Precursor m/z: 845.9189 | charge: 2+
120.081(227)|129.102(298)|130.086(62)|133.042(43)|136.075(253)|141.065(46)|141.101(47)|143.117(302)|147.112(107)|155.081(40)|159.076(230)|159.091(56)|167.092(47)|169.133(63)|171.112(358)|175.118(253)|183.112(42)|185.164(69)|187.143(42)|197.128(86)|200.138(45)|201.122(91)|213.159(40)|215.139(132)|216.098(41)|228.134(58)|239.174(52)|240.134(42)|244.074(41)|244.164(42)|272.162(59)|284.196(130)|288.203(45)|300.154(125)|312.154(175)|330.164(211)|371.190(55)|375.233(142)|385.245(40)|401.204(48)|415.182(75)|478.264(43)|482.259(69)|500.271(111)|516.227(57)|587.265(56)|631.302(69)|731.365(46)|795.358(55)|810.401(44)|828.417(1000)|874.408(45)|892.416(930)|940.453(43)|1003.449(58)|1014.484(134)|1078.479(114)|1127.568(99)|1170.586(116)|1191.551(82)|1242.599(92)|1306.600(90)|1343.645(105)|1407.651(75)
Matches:
1. AVLTDLE(+57.02)PGTM(+15.99)DSIR (80%)
2. AVLTDLE(+57.02)P(+15.99)GTMDSIR (10%)
The fragments leave the site open.
Measured neutral mass: 1689.823 Da
What each peak is under the best match: 175.12 is y1 | 288.20 is y2 | 375.23 is y3 | 795.36 is y7 | 892.42 is y8 | 1078.48 is y9 | 1191.55 is y10 | 1306.60 is y11 | 1407.65 is y12 | 810.40 is y14++ | 171.11 is b2 | 284.20 is b3 | 385.25 is b4 | 500.27 is b5 | 731.37 is y7-CH4SO | 828.42 is y8-CH4SO | 874.41 is y8-H2O | 1014.48 is y9-CH4SO | 1127.57 is y10-CH4SO | 1242.60 is y11-CH4SO | 1343.65 is y12-CH4SO | 482.26 is b5-H2O | 143.12 is a2 | 312.15 is internal LTD-H2O | 330.16 is internal LTD | 415.18 is internal DLE(+57.02) | 516.23 is internal TDLE(+57.02)

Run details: The sample originates from Phaeodactylum tricornutum. Experimental condition: material: cells. Proteins were cut into peptides with trypsin. Measurements were performed with Q Exactive Plus as the instrument.